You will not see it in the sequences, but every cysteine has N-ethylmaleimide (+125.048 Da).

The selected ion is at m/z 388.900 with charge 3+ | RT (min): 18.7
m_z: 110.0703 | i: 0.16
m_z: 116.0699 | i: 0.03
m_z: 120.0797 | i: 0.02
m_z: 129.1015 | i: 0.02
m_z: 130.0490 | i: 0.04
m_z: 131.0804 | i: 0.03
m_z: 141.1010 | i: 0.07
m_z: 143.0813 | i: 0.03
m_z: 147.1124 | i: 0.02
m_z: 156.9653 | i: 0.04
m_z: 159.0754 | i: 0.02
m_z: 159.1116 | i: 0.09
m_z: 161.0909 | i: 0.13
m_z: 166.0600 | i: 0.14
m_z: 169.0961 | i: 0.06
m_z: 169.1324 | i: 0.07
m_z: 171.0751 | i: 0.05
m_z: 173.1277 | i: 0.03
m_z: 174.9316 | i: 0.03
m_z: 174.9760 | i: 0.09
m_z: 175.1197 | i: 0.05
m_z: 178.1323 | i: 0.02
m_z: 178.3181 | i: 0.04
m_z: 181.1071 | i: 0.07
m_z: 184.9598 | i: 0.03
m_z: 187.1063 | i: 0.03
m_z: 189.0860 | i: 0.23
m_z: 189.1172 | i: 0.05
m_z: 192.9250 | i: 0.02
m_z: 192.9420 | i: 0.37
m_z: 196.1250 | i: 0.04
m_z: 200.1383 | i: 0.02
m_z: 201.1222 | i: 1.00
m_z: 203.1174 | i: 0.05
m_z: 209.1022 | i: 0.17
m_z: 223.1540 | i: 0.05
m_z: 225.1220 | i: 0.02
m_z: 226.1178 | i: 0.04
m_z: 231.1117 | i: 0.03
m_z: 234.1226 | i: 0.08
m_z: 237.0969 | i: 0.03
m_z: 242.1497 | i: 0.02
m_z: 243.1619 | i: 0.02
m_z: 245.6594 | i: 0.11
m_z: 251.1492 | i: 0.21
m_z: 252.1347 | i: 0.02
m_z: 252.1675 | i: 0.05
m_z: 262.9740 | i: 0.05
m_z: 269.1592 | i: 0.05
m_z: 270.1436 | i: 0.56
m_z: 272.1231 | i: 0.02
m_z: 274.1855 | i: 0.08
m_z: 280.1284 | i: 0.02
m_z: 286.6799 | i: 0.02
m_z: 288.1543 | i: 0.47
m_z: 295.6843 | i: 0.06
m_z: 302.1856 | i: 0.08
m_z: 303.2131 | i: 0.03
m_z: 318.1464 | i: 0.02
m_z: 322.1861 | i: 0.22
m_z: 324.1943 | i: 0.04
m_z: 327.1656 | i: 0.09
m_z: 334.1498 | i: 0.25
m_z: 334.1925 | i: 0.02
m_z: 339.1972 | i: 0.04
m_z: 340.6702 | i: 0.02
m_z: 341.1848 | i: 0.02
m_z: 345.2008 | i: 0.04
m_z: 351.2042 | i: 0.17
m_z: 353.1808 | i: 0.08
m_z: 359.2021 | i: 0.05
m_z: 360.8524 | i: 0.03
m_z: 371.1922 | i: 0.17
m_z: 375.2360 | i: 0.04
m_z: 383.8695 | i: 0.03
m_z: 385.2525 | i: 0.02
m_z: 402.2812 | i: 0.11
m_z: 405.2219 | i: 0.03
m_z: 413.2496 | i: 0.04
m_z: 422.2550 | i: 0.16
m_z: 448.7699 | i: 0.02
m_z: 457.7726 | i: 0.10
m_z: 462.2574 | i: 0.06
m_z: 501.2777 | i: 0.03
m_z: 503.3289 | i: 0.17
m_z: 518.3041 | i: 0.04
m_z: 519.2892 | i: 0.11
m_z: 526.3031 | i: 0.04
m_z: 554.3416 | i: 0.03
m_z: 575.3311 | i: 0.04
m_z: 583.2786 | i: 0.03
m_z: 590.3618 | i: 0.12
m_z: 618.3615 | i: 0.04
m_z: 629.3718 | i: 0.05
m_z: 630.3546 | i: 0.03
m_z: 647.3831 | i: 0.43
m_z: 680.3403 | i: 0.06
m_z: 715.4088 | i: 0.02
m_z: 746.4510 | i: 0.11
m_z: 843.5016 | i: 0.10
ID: IHAPVGSTVRK, probability 99%
PTMs: none; Chemical formula: C51H89N17O14; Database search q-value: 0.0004; Measured neutral mass: 1163.678 Da; Order taken from the database: none
Ions assigned: 110.07: immonium H; 129.10: y1-H2O; 147.11: y1; 223.15: a2; 243.16: y4-H2O^2; 251.15: b2; 252.17: y4^2; 270.14: internal STV-H2O; 286.68: y5-H2O^2; 288.15: internal STV; 295.68: y5^2; 303.21: y2; 322.19: b3; 324.19: y6^2; 351.20: y10^3; 385.25: y3-NH3; 402.28: y3; 405.22: internal HAPV; 413.25: y8-H2O^2; 422.26: y8^2; 448.77: y9-H2O^2; 457.77: y9^2; 501.28: b10-NH3^2; 503.33: y4; 518.30: b5; 526.30: y10^2; 575.33: b6; 590.36: y5; 629.37: y6-H2O; 630.35: y6-NH3; 647.38: y6; 746.45: y7; 843.50: y8

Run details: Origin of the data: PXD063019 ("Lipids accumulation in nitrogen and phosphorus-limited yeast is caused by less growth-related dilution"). Organisms in this study: Yarrowia lipolytica and Rhodotorula toruloides. Recorded for this sample: strain: IFO0880; material: cells; method: label-free data-dependent acquisition, Orbitrap Fusion Lumos. The protease here was trypsin. Peptides were fragmented with HCD.